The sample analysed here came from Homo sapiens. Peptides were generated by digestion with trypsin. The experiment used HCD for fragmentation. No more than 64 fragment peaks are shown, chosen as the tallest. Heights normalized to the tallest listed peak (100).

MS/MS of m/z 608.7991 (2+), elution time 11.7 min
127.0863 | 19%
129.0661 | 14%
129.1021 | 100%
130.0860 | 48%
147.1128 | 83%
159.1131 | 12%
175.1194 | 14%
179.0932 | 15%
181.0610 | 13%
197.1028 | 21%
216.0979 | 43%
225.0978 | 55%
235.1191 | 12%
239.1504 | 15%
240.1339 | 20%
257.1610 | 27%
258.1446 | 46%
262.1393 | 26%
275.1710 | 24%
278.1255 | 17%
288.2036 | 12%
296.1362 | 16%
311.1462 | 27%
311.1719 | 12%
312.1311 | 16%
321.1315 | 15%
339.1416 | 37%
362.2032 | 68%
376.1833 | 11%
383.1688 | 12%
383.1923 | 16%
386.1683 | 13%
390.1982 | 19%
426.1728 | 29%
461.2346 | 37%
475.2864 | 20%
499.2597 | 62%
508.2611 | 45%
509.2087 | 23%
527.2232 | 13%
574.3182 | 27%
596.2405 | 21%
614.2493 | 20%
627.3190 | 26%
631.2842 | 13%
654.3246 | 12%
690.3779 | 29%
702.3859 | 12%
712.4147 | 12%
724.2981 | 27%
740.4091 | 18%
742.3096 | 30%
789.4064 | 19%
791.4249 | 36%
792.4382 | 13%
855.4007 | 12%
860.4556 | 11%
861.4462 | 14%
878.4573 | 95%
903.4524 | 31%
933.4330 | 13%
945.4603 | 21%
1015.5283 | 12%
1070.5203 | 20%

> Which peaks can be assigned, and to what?
129.1021 y1-18 | 878.4573 y8 | 147.1128 y1 | 362.2032 y3 | 499.2597 y9-18(2+) | 225.0978 int. SH | 130.0860 y1-17 | 258.1446 y2-17 | 508.2611 y9(2+) | 216.0979 int. SQ | 339.1416 b3 | 791.4249 y7 | 742.3096 b7 | 690.3779 y6 | 426.1728 b4 | 311.1462 a3 | 257.1610 y2-18 | 724.2981 b7-18 | 275.1710 y2 | 509.2087 b5-18 | 596.2405 b6-18 | 197.1028 int. SH-28 | 475.2864 y4 | 614.2493 b6 | 312.1311 int. SHS | 321.1315 b3-18 | 527.2232 b5 | 855.4007 b8

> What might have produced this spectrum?
(+43.01)-ASHSTSQLSQK, probability 99%

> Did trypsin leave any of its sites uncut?
The peptide contains none.

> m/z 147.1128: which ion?
m/z 147.1128, ion y1, the last residue (K), charge 1+.

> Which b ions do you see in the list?
b3, b4, b5, b6, b7 and b8.